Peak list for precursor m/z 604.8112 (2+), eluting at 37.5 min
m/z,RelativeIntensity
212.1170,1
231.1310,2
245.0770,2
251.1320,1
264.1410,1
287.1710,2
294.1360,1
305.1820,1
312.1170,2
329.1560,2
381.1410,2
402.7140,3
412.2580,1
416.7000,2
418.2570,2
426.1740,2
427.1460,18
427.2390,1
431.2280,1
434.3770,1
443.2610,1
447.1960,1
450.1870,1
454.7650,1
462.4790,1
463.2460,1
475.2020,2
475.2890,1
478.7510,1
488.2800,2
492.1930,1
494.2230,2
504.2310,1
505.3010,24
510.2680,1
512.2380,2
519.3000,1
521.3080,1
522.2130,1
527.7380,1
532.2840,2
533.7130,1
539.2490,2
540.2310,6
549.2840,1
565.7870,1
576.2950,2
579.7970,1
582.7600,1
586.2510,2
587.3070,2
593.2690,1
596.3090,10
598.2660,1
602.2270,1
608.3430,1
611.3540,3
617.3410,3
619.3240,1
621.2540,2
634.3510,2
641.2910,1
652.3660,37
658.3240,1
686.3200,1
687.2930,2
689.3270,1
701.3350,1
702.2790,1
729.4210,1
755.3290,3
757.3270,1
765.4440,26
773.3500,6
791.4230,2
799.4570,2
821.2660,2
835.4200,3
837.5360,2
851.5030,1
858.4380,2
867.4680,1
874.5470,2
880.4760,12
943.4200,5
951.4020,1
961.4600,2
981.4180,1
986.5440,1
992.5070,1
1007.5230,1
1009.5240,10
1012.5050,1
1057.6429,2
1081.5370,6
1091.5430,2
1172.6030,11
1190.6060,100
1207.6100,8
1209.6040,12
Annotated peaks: 305.1820: y3; 505.3010: y5; 652.3660: y6; 765.4440: y7; 880.4760: y8; 1009.5240: y9; 961.4600: b9; 231.1310: y2-NH3; 287.1710: y3-H2O; 634.3510: y6-H2O; 312.1170: b3-NH3; 427.1460: b4-NH3; 539.2490: b5-H2O; 540.2310: b5-NH3; 686.3200: b6-H2O; 687.2930: b6-NH3; 773.3500: b7-H2O
Proposed peptides: {"QAEDLFSLGTK": 0.99}
Theoretical neutral mass: 1207.6085 Da
Mass error: -0.5 ppm
Matched intensity: 36%
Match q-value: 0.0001
Neutral mass: 1207.608 Da

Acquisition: The sample derives from Flavobacterium johnsoniae. Proteins were digested with trypsin. The spectra were recorded on timsTOF Pro.